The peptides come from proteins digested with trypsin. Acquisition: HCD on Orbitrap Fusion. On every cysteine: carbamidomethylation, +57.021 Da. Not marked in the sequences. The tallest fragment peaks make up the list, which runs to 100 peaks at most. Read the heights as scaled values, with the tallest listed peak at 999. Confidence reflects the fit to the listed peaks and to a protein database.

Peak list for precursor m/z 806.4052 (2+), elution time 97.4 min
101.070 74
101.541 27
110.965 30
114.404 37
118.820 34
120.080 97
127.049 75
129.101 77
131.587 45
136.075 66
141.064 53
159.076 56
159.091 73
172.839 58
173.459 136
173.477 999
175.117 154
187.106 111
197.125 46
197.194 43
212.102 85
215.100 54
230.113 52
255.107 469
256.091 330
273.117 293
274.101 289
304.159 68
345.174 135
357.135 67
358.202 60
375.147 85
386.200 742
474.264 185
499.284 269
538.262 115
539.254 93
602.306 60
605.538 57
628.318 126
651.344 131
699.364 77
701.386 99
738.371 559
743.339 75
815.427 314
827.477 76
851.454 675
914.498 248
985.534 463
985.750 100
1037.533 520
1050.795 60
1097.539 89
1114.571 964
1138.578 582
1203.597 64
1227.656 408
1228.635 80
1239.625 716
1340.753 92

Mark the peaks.
175.117	y1
304.159	y2
538.262	y4
651.344	y5
738.371	y6
851.454	y7
1037.533	y8
1138.578	y9
1239.625	y10
159.076	b2
274.101	b3
141.064	b2-H2O
256.091	b3-H2O
1203.597	b11-H2O
120.080	imm. F
159.091	imm. W

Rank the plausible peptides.
1) GTDVTTWISIFSER (99%)

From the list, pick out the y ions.
y1, y2, y4, y5, y6, y7, y8, y9 and y10.

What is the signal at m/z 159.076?
m/z 159.076 corresponds to b2, i.e. the first 2 residues (GT), charge 1+.